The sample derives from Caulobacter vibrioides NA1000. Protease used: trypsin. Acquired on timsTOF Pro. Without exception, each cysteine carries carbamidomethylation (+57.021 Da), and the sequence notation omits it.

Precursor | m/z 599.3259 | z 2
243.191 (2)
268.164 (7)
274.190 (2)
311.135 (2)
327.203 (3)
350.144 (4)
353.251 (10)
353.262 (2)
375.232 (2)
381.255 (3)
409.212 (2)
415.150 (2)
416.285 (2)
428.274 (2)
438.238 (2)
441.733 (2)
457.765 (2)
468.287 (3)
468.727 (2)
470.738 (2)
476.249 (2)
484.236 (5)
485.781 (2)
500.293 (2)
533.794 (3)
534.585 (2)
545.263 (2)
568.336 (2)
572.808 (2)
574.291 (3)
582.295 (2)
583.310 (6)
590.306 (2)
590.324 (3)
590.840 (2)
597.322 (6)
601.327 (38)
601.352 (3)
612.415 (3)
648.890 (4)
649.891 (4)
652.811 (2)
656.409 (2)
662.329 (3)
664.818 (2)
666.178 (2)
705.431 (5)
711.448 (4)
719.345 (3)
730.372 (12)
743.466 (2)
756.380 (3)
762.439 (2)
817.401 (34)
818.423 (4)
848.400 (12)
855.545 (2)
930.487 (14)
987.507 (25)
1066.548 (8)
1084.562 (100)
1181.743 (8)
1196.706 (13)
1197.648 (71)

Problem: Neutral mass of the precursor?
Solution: Evaluating 2 × (m/z − 1.00728) gives 1196.637 Da.

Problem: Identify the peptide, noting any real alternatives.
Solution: LPGLSEPETVR
Confidence in the match: 99%

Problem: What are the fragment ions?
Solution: b3+ (268.164), y2+ (274.190), y3+ (375.232), b4+ (381.255), y7++ (409.212), b5+ (468.287), int. PGLSE (484.236), y5-H2O+ (583.310), parent-H2O++ (590.324), b6+ (597.322), y5+ (601.327), y6+ (730.372), y7+ (817.401), y8+ (930.487), y9+ (987.507), y10-H2O+ (1066.548), y10+ (1084.562), parent+ (1197.648)

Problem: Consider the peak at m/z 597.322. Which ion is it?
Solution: Ion b6+ is the peak at m/z 597.322: the first 6 residues (LPGLSE), charge 1+.

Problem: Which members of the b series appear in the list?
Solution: b3, b4, b5 and b6.

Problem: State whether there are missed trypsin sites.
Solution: Missed sites: 0.